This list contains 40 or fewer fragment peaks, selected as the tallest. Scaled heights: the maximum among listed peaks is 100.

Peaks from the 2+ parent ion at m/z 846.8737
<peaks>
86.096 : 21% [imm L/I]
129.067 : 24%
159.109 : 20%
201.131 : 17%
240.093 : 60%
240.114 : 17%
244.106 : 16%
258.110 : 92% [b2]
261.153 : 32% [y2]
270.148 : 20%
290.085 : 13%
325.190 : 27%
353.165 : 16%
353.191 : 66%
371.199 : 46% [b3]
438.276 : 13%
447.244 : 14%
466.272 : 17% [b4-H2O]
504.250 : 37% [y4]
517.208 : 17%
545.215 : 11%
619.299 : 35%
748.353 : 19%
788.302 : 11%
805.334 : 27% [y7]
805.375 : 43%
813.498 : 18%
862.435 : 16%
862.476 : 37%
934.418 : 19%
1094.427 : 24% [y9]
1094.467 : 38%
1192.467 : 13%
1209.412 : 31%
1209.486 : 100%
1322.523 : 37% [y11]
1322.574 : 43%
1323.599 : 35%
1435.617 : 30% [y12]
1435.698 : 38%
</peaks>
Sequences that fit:
#1 EQLLDC[+57.0215]EGEDGWNK	0.90
Modified residues: carbamidomethylation on C6
Molecular formula: C70H105N19O28S
Monoisotopic mass: 1691.7097 Da
Precursor mass error: +13.7 ppm
Backbone bonds with an ion: 6 of 13
Measured neutral mass: 1691.733 Da
Order taken from the database: E1-Q2, L4-D5, C6-E7, G8-D10, G11-W12, N13-K14

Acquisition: organism=Homo sapiens. Proteolysis was carried out with trypsin. The instrument was TripleTOF 5600.